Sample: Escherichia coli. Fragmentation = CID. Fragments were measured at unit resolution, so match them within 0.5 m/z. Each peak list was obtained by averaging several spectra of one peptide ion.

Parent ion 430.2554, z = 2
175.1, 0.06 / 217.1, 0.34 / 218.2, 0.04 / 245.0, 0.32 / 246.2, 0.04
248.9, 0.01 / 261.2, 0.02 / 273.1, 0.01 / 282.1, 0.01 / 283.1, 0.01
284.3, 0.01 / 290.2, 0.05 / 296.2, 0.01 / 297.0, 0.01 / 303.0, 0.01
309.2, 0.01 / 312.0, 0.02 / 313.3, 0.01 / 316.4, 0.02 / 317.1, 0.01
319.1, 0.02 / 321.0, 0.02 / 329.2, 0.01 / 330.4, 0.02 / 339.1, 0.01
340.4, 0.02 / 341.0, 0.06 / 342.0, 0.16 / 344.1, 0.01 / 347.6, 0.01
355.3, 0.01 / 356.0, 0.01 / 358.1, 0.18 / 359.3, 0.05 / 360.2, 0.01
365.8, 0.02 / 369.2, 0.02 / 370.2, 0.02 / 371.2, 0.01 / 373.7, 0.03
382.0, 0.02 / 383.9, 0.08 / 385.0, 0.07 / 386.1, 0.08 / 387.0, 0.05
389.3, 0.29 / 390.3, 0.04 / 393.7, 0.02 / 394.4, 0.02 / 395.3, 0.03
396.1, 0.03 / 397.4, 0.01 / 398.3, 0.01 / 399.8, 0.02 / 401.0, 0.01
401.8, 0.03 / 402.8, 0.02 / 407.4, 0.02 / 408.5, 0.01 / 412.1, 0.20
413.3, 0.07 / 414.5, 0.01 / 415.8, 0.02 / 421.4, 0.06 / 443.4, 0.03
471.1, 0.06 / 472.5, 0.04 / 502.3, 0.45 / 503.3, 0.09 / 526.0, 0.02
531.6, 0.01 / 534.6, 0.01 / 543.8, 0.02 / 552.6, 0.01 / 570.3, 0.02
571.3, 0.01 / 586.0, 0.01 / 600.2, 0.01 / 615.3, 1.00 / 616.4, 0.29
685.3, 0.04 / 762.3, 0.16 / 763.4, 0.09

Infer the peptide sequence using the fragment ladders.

The neutral mass calculated from the precursor m/z 430.2554 and charge 2+ is 858.496 Da.

With water plus a proton (19.018) as the starting point, the y ladder from the C-terminus reads:
y1 175.1: +156.1 = R
y2 290.2: +115.1 = D
y3 389.3: +99.1 = V
y4 502.3: +113.0 = L/I
y5 615.3: +113.0 = L/I
y6 762.3: +147.0 = F
From the final y ion to the full peptide (MH+): 97.2 = P

In the b series, reading runs from the N-terminus and begins at a proton (1.007):
b2 245.0: +244.0 = a gap consistent with D + E, or F + P, or L/I + M, or M(+15.99) + P
b3 358.1: +113.1 = L/I
b4 471.1: +113.0 = L/I
b5 570.3: +99.2 = V
b6 685.3: +115.0 = D
Whole peptide (MH+, less water) minus the last b ion: 156.2 = R

Matched peptide: PFLLVDR. Calculated mass: 858.496 Da. Note that the steps do not separate L from I.

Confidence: 99%
What each peak is: 175.1: y1 | 217.1: a2 | 245.0: b2 | 290.2: y2 | 358.1: b3 | 359.3: b3 isotope | 389.3: y3 | 390.3: y3 isotope | 471.1: b4 | 502.3: y4 | 503.3: y4 isotope | 570.3: b5 | 615.3: y5 | 616.4: y5 isotope | 685.3: b6 | 762.3: y6 | 763.4: y6 isotope